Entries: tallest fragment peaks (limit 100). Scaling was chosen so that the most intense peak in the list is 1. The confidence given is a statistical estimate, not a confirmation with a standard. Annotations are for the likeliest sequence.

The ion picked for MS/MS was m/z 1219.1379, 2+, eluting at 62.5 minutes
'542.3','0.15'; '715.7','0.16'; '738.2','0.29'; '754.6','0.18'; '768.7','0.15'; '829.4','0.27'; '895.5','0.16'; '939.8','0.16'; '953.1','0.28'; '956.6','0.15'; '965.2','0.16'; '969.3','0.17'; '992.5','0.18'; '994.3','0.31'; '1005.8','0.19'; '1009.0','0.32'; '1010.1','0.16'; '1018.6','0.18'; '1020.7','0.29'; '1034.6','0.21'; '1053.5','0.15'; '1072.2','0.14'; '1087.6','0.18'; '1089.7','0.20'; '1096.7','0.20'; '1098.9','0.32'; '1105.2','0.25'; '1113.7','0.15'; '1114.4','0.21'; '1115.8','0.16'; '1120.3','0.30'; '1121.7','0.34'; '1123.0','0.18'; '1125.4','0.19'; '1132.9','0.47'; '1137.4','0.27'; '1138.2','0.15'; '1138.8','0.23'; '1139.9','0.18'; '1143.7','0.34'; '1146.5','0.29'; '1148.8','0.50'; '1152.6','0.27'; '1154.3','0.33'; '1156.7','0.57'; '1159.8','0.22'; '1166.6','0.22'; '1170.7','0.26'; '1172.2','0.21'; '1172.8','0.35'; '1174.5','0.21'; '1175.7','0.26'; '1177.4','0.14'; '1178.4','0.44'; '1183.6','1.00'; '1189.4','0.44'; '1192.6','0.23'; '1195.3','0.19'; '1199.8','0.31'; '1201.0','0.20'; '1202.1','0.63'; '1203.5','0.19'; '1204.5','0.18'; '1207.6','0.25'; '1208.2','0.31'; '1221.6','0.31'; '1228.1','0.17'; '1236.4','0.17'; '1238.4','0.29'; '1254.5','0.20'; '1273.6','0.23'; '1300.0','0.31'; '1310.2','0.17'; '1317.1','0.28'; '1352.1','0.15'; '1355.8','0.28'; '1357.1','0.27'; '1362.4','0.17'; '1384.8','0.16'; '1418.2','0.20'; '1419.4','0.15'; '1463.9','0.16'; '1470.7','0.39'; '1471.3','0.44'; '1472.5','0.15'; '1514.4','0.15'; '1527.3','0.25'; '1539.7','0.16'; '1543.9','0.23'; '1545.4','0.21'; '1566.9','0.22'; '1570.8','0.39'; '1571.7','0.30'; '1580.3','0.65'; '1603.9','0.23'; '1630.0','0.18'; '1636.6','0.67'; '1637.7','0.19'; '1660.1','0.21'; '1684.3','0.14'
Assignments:
1121.7	y9
1355.8	y11
1470.7	y12
956.6	y16++
1183.6	y20++
1152.6	b11-NH3
Leading candidate: ADILLLDNVDSFTYNLVDQLR (likely, 80%) or another sequence or form (unlikely, 20%)

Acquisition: Digestion was done with trypsin. Acquisition details: instrument LTQ Orbitrap Elite, fragmentation CID. Fragment tolerance: 0.5 m/z.